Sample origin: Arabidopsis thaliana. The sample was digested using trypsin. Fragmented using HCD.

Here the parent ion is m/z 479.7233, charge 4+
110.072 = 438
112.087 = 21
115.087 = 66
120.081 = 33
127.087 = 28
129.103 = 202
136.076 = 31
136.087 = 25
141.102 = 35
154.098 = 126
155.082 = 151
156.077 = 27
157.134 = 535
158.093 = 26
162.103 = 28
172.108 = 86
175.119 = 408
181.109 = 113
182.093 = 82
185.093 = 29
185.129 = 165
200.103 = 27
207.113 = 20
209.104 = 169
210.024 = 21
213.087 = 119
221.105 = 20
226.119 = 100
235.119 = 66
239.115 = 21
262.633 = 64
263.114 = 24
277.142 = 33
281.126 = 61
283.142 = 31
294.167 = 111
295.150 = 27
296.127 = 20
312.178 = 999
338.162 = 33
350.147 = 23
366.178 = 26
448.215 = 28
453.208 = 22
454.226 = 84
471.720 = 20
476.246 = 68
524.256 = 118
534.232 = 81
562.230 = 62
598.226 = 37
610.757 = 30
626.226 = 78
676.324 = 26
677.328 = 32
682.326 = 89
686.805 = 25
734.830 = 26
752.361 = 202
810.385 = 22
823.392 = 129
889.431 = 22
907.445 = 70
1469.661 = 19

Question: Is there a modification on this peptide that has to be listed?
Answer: Yes, this peptide carries oxidation on M7.

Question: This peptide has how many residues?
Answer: The peptide is 17 residues long.

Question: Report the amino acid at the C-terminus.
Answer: R, that is, arginine.

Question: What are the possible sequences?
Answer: ALQAPDM[Oxidation]EHPQGTPDHR
ID confidence: 99%
Alternative assignments: n/a

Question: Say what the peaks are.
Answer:
ion	m/z
y1+ +R	175.119
y2+ +H	312.178
y4+ +PD	524.256
y4++	262.633
y5+++ +T	209.104
y6+ +G	682.326
y7+ +Q	810.385
y8+ +P	907.445
y8++	454.226
b2+ +AL	185.129
y1-NH3+	158.093
y2-H2O+	294.167
y2-NH3+	295.150
y8-H2O+	889.431
a2+	157.134
internal QA-CO	172.108
internal PD-CO	185.093
internal QA	200.103
internal PD	213.087
internal PQ	226.119
internal HP	235.119
internal PQG	283.142
internal PDH	350.147
internal PDM[Oxidation]EH	626.226
imm(H)	110.072
imm(R-NH3)	112.087

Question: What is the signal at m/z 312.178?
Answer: The ion observed at m/z 312.178 is y2+. It represents the last 2 residues (HR), charge 1+.

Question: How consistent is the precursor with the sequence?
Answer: Against the calculated m/z of 479.7233, the error is -0.1 ppm.